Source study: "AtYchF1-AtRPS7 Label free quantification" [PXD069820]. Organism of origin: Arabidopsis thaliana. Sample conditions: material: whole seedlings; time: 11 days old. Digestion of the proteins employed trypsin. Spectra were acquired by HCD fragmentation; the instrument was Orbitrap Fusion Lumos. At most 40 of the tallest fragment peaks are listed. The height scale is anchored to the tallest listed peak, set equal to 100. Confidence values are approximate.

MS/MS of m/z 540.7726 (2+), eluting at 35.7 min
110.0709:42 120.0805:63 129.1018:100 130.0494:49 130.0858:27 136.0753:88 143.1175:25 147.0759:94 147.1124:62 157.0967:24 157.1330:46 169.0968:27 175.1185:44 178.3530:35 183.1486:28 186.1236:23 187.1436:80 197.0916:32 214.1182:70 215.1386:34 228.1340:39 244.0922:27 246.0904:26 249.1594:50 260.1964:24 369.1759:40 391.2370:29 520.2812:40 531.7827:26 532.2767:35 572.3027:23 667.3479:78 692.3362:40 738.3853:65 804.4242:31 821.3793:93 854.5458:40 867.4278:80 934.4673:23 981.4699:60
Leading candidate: VNEAFEMLK
Reliability: confident, 99%
Chemical formula: C48H77N11O15S
Calculated monoisotopic mass: 1079.5321 Da
Intensity explained: 41%
Measured neutral mass: 1079.531 Da
Assigned peaks:
120.0805  Imm-F
129.1018  y1-H2O
130.0858  y1-NH3
147.1124  y1
186.1236  a2
197.0916  b2-NH3
214.1182  b2
260.1964  y2
391.2370  y3
520.2812  y4
667.3479  y5
738.3853  y6
867.4278  y7
981.4699  y8